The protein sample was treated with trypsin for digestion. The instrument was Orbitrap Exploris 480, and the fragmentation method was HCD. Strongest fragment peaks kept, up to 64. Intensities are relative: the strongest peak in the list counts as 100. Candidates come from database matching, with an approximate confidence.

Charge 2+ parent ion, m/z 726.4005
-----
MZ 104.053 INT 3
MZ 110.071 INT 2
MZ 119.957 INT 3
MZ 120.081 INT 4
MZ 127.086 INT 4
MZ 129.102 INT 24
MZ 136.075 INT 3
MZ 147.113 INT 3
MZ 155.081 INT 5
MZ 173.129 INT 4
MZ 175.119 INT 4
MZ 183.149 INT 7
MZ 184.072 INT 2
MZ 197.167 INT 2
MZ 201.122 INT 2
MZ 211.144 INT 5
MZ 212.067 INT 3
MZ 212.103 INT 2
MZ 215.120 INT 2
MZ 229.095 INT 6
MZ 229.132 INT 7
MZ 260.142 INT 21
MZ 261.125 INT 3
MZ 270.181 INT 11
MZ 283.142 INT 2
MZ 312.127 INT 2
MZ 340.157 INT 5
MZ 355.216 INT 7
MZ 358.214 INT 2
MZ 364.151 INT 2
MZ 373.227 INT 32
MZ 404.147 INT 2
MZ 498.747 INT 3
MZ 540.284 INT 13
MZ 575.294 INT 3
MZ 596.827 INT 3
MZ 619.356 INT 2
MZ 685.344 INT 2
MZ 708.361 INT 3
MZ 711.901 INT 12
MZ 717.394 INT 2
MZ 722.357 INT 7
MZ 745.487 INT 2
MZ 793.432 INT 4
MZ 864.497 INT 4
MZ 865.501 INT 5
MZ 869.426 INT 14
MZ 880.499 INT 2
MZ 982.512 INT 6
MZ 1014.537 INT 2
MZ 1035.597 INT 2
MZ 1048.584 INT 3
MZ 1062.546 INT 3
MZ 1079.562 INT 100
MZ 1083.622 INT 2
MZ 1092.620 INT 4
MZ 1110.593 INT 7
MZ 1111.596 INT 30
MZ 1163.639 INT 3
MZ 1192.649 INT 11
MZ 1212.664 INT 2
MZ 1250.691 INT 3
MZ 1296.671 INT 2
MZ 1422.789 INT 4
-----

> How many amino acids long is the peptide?
Residues: 12.

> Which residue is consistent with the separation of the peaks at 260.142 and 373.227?
Spacing 113.085 -> leucine or isoleucine (L/I), residue mass 113.084.

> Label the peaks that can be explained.
ion	m/z
y1	175.12
y5	575.29
y6	722.36
y7	869.43
y8	982.51
y9	1079.56
y9²⁺	540.28
y10	1192.65
y10²⁺	596.83
b2	260.14
b3	373.23
y2-NH3	229.13
y9-NH3	1062.55
b3-H2O	355.22
precursor-H2O²⁺	717.39
internal IP-CO	183.15
internal IP	211.14
internal PLF	358.21
imm M	104.05
imm F	120.08

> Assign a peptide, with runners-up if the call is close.
MKIPLFFNNTAR - fairly confident
Probable co-eluting peptide: NNTFDYPIENSHTLGTLLK, charge 3, m/z 726.37; its peaks: y1 147.11, b2 229.10, y7 745.49, y10 1083.62, y11 1212.66, y13 1422.79